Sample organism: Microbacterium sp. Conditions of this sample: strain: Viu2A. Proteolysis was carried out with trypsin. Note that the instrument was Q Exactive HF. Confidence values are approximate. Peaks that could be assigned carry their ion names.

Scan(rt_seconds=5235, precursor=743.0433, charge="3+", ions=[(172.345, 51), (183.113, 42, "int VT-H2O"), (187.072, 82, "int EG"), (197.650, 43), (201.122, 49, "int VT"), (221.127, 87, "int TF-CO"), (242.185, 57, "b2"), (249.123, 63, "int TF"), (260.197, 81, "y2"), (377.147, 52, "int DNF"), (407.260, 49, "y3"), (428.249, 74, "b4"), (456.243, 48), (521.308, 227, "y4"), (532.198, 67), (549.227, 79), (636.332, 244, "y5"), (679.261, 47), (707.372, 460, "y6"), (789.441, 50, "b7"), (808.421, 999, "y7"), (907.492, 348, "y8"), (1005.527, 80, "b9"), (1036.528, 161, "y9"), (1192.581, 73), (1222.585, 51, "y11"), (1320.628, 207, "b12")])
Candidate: IKEGLTFTDGEEVTADNFIK (99%)
Mods: none
Molecular formula: C99H155N23O35
Backbone bonds with an ion: 12 of 19
Observed mass: 2226.108 Da
Order not fixed by the main ion series: I1-K2, E3-G4, L5-F7, T8-D9, G10-E11, I19-K20